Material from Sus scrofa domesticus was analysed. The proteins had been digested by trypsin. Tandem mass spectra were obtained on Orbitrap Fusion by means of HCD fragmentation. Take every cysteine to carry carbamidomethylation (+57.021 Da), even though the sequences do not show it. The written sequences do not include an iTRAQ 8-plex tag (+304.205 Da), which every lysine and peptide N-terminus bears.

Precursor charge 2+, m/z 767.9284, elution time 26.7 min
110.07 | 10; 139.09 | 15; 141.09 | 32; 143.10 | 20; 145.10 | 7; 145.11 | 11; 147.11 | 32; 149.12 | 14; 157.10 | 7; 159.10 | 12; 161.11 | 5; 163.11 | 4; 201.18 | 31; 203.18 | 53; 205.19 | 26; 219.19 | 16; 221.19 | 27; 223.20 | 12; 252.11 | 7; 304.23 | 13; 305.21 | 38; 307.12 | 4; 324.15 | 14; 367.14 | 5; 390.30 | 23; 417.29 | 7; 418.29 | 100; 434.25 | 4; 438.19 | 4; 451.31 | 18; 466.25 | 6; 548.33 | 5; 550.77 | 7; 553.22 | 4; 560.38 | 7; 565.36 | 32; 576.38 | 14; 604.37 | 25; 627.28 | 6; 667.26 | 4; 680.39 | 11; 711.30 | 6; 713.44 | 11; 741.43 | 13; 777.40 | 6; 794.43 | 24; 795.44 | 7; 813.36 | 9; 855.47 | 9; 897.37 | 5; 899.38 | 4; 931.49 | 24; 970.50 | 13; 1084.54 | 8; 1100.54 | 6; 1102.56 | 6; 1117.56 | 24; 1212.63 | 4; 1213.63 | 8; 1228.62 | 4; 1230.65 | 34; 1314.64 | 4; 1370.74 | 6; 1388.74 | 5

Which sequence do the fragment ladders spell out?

The precursor, m/z 767.9284 with charge state 2+, has neutral mass 1533.842 Da.

y ions read from the C-terminal end; the starting point is water plus a proton (19.018):
y1 451.31: +432.29 = K(+304.21)
y2 565.36: +114.05 = N
y3 680.39: +115.03 = D
y4 794.43: +114.04 = N
y5 931.49: +137.06 = H
y6 1117.56: +186.07 = W
Last y ion to whole peptide (MH+): 417.29 = L/I with the terminal +304.21

b series, read from the N-terminus, starting from a proton (1.007):
b1 418.29: +417.28 = L/I with the terminal +304.21
b2 604.37: +186.08 = W
b3 741.43: +137.06 = H
b4 855.47: +114.04 = N
b5 970.50: +115.03 = D
b6 1084.54: +114.04 = N
What is left from the last b ion to MH+ less water: 432.30 = K(+304.21)

Matched to IWHNDNK, 1533.851 Da calc. The masses do not tell L from I, so that choice is not read from the ladders.

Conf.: confident, 99%
Labelled peaks: 451.31 y_1+ | 565.36 y_2+ | 680.39 y_3+ | 794.43 y_4+ | 931.49 y_5+ | 466.25 y_5++ | 1117.56 y_6+ | 418.29 b_1+ | 604.37 b_2+ | 741.43 b_3+ | 855.47 b_4+ | 970.50 b_5+ | 1084.54 b_6+ | 548.33 y_2-NH3+ | 777.40 y_4-NH3+ | 1100.54 y_6-NH3+ | 550.77 y_6-NH3++ | 390.30 a_1+ | 576.38 a_2+ | 713.44 a_3+ | 252.11 int. HN | 324.15 int. WH | 367.14 int. HND | 438.19 int. WHN | 110.07 imm(H)